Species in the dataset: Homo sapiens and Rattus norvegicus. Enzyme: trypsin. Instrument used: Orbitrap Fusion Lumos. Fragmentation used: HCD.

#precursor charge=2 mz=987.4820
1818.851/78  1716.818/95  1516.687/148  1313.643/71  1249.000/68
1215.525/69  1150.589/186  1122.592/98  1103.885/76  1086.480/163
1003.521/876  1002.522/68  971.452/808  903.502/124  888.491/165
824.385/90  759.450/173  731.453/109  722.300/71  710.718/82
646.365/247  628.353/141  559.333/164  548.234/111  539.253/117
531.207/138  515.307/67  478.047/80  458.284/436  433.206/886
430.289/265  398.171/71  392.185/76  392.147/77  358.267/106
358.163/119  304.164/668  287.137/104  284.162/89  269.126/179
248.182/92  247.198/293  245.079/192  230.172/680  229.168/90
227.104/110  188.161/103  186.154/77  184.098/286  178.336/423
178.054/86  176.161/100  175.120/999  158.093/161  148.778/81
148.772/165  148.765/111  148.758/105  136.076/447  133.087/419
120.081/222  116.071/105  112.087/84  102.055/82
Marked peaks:
m/z 175.120: y1 +R
m/z 304.164: y2 +E
m/z 433.206: y3 +E
m/z 548.234: y4 +D
m/z 824.385: y6 +YL
m/z 971.452: y7 +F
m/z 1086.480: y8 +D
m/z 1215.525: y9 +E
m/z 1516.687: y12 +TSL
m/z 458.284: b1 +[+229.1629]-K[+100.0160]
m/z 559.333: b2 +T
m/z 646.365: b3 +S
m/z 759.450: b4 +L
m/z 888.491: b5 +E
m/z 1003.521: b6 +D
m/z 1150.589: b7 +F
m/z 1313.643: b8 +Y
m/z 158.093: y1-NH3
m/z 287.137: y2-NH3
m/z 531.207: y4-NH3
m/z 628.353: b3-H2O
m/z 430.289: a1
m/z 731.453: a4
m/z 1122.592: a7
m/z 245.079: int(ED)
m/z 358.163: int(LED)
m/z 392.147: int(EDF)
m/z 392.185: int(YLD)
m/z 539.253: int(DFYL)
m/z 102.055: imm. E
m/z 112.087: imm. R-NH3
m/z 120.081: imm. F
m/z 136.076: imm. Y
m/z 230.172: tag ion
Match: [+229.1629]-K[+100.0160]TSLEDFYLDEER (confidence 0.90)
Modifications: a TMT 6/10/11-plex tag on the N-terminus and succinylation on K1; Molecular formula: C84[13C]4H133N18[15N]O32; Calculated mass: 1972.9469 Da; Mass error: +1.3 ppm; Intensity explained: 71%; Bond coverage: 12 of 12; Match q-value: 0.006; Stretches of unproven order: none